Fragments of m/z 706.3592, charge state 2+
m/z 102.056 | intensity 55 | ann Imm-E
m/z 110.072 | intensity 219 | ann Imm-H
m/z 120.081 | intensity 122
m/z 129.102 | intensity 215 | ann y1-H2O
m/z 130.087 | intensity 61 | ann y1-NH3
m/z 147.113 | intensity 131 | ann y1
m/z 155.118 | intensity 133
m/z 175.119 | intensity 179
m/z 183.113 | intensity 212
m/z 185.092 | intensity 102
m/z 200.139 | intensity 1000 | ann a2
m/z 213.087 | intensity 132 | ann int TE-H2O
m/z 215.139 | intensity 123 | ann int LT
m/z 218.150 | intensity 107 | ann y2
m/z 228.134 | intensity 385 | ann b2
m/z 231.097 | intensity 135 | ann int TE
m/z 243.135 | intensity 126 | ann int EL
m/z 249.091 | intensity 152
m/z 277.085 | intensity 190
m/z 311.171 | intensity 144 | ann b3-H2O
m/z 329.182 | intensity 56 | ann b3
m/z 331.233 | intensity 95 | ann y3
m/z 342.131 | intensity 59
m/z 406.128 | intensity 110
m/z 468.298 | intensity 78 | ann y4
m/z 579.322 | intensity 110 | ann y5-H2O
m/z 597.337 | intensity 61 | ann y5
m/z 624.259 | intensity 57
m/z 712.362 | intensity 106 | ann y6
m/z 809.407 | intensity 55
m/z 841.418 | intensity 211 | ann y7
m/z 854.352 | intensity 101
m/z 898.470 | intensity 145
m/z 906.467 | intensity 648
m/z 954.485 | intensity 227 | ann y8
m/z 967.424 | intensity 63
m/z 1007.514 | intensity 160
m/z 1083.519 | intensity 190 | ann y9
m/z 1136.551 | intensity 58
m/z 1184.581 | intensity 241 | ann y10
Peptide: NLTELEDEHLAK [99%]
PTMs: none
Elemental formula: C60H98N16O23
Error: +3.4 ppm
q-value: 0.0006
Source protein: Nuclear valosin-containing protein-like (NVL, O15381)
Protein's organism: Homo sapiens
Likely also present: M(+15.99)EETPTEYLQR (2+), giving y1 175.119, b2 277.085, b3 406.128, y7 906.467, y8 1007.514, y9 1136.551

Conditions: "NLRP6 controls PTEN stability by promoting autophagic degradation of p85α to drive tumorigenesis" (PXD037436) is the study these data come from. The analysed material came from Homo sapiens. Experimental condition: treatment: Flag-p85α plasmid transfection; extract: anti-Flag immunoprecipitation, SDS-PAGE in-gel digest. Protease for the digest: trypsin. Fragment spectra were generated by HCD and measured on Q Exactive.